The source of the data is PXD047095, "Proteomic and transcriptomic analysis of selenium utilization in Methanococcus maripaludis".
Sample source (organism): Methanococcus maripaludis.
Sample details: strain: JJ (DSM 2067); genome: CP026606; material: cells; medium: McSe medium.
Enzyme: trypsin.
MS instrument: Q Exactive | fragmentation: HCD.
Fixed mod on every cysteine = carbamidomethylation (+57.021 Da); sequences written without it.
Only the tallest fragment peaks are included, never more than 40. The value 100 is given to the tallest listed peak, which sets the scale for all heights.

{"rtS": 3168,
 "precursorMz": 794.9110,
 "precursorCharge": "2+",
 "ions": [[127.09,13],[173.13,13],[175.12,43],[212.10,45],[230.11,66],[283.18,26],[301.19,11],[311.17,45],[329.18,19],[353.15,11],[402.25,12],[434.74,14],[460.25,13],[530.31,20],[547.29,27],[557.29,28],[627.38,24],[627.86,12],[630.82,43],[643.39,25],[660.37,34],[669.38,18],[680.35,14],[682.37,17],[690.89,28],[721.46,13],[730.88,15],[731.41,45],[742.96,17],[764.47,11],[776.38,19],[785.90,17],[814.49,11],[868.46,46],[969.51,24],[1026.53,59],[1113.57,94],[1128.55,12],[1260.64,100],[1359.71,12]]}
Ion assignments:
175.12: y1 +R
460.25: y4 +GVE
547.29: y5 +S
660.37: y6 +L
731.41: y7 +A
868.46: y8 +H
434.74: y8²⁺
969.51: y9 +T
1026.53: y10 +G
1113.57: y11 +S
557.29: y11²⁺
1260.64: y12 +F
630.82: y12²⁺
1359.71: y13 +V
680.35: y13²⁺
730.88: y14²⁺ +T
230.11: b3 +GAT
329.18: b4 +V
212.10: b3-H2O
311.17: b4-H2O
301.19: a4
785.90: precursor-H2O²⁺
Proposed peptides: {"GATVFSGTHALSGVER": "99%"}
Molecular formula: C68H109N21O23; Precursor mass error: +4.4 ppm; Explained intensity: 73%; Cleavages seen: 12 of 15; Observed mass: 1587.807 Da; Residues whose order the peaks leave open: G1-A2, G13-E15